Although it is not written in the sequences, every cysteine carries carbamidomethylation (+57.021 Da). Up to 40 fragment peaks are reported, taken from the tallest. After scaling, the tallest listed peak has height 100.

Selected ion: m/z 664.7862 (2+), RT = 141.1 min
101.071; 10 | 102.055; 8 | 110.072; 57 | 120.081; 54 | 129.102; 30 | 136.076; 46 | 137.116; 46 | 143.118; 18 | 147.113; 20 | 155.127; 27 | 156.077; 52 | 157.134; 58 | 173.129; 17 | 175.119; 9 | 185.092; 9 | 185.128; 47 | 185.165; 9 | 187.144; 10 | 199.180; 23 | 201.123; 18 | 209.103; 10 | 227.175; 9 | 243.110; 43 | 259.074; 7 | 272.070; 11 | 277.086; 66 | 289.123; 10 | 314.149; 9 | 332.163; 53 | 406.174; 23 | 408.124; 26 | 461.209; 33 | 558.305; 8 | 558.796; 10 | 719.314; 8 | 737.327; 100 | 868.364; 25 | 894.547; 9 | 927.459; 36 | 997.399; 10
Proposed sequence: AIM(+15.99)EMPSFYSH
Chance of being right: 99%
Precursor mass error: +0.1 ppm
Matched intensity: 68%
Bonds covered: 7 of 10
From protein: Double-stranded RNA-specific adenosine deaminase (ADAR, P55265)
Location: 475-485
Organism: Homo sapiens
Precursor neutral mass: 1327.558 Da
Order taken from the database: A1-I2, P6-F8
Ions assigned:
- y1+, 156.077
- y2+, 243.110
- y3+, 406.174
- y6+, 737.327
- y7+, 868.364
- y8+, 997.399
- b2+, 185.128
- b3+, 332.163
- b4+, 461.209
- y6-H2O+, 719.314
- b3-H2O+, 314.149
- a2+, 157.134
- int. PS, 185.092
- int. M(+15.99)E-H2O, 259.074
- int. M(+15.99)E, 277.086
- int. M(+15.99)EM, 408.124
- imm(E), 102.055
- imm(H), 110.072
- imm(F), 120.081
- imm(Y), 136.076

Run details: The biological source of the sample is Homo sapiens. Conditions of this sample: material: formalin-fixed paraffin-embedded tumor tissue; clinical group: diffuse large B-cell lymphoma; mixed: patient tumor and super-SILAC cell line standard; extract: tryptic peptides, strong anion exchange fractionation. Fragmentation technique: HCD.